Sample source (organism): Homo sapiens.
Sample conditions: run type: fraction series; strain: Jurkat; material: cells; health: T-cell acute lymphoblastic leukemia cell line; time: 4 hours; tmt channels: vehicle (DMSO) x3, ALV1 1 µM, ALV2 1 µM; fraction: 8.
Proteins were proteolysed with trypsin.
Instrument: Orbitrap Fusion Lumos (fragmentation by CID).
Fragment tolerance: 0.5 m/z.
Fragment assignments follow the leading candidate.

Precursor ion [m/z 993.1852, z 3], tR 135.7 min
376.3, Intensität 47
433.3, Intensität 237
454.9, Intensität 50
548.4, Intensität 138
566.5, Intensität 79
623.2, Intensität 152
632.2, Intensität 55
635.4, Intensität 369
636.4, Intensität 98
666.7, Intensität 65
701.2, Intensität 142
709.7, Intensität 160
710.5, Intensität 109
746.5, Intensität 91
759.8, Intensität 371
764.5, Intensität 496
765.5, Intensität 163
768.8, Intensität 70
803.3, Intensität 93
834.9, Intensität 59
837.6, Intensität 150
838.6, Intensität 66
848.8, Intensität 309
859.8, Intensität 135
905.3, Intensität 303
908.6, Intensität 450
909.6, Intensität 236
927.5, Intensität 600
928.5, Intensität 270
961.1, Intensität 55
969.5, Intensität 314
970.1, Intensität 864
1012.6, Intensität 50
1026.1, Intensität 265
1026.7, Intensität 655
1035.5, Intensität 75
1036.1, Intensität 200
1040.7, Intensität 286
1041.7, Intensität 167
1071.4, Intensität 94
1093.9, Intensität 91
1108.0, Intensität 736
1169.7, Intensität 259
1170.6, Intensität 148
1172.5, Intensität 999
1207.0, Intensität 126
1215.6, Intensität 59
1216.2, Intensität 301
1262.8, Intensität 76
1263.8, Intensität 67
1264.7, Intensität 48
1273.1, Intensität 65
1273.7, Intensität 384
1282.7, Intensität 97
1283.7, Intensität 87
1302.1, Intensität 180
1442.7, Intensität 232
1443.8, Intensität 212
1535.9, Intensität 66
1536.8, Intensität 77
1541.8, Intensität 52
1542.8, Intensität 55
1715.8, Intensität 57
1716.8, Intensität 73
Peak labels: [(376.3, "y1 +K[TMT6plex]"), (433.3, "y2 +G"), (548.4, "y3 +D"), (635.4, "y4 +S"), (764.5, "y5 +E"), (927.5, "y6 +Y"), (1040.7, "y7 +L"), (1169.7, "y8 +E"), (1282.7, "y9 +L"), (1442.7, "y10 +C[Carbamidomethyl]"), (1541.8, "y11 +V"), (1715.8, "y13 +SS"), (1035.5, "y17++"), (1071.4, "y18++ +A"), (837.6, "b5"), (908.6, "b6 +A"), (454.9, "b6++"), (1262.8, "b10"), (1535.9, "b13 +SSV"), (768.8, "b13++"), (848.8, "b14++ +C[Carbamidomethyl]"), (905.3, "b15++ +L"), (969.5, "b16++ +E"), (1026.1, "b17++ +L"), (1108.0, "b18++ +Y"), (1172.5, "b19++ +E"), (1215.6, "b20++ +S"), (1273.1, "b21++ +D"), (746.5, "y5-H2O"), (666.7, "b11-H2O++"), (636.4, "y4 M+1"), (765.5, "y5 M+1"), (838.6, "b5 M+1"), (909.6, "b6 M+1"), (928.5, "y6 M+1"), (1041.7, "y7 M+1"), (1170.6, "y8 M+1"), (1263.8, "b10 M+1"), (1283.7, "y9 M+1"), (1443.8, "y10 M+1"), (1536.8, "b13 M+1"), (1542.8, "y11 M+1"), (1716.8, "y13 M+1")]
Matches:
1. [TMT6plex]-QHTLQAPGSISSVC[Carbamidomethyl]LELYESDGK[TMT6plex] [99%]
Chemical formula: C123[13C]8H211N31[15N]2O43S
Precursor error: +2.3 ppm
Share of listed intensity explained: 67%
From protein: Heat shock 70 kDa protein 14 (HSPA14, Q0VDF9)
Residues: 427-449
Species: Homo sapiens
Measured neutral mass: 2976.534 Da